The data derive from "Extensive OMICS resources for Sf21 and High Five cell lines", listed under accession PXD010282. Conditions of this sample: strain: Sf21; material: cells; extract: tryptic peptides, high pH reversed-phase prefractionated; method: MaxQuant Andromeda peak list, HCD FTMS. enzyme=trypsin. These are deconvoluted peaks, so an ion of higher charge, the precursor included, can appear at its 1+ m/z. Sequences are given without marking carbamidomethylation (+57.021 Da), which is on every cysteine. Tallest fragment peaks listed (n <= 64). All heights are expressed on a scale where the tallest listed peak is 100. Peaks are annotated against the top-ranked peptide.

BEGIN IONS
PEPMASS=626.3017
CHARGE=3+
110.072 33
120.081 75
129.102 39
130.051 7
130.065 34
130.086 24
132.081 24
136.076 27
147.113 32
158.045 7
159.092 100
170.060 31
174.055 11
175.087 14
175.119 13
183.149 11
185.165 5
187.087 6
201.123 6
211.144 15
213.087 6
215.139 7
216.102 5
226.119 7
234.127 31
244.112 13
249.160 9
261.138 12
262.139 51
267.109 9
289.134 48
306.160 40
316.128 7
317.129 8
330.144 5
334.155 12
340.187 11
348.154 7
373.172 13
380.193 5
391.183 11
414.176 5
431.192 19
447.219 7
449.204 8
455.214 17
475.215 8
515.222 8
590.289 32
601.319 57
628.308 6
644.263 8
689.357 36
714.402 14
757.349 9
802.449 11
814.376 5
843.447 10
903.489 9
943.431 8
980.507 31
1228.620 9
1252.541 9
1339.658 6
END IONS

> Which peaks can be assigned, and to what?
- 110.072: immonium H
- 120.081: immonium F
- 129.102: y1-18
- 130.086: y1-17
- 147.113: y1
- 159.092: immonium W
- 183.149: int(LP-28)
- 187.087: y3-18^2
- 211.144: int(LP)
- 262.139: y2
- 267.109: int(HE)
- 306.160: a2
- 316.128: int(WE)
- 334.155: b2
- 340.187: int(ELP)
- 373.172: y3-18
- 380.193: int(HEL)
- 391.183: y3
- 414.176: int(FHE)
- 455.214: int(PLED)
- 515.222: int(ETFH)
- 601.319: y5
- 714.402: y6
- 843.447: y7
- 980.507: y8
- 1228.620: y10
- 1339.658: y11-18

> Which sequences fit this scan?
WFWETFHELPLEDK
Est. probability: 99%

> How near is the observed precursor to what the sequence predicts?
The expected m/z is 626.3017, making the error 0.0 ppm.

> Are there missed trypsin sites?
Count: 0.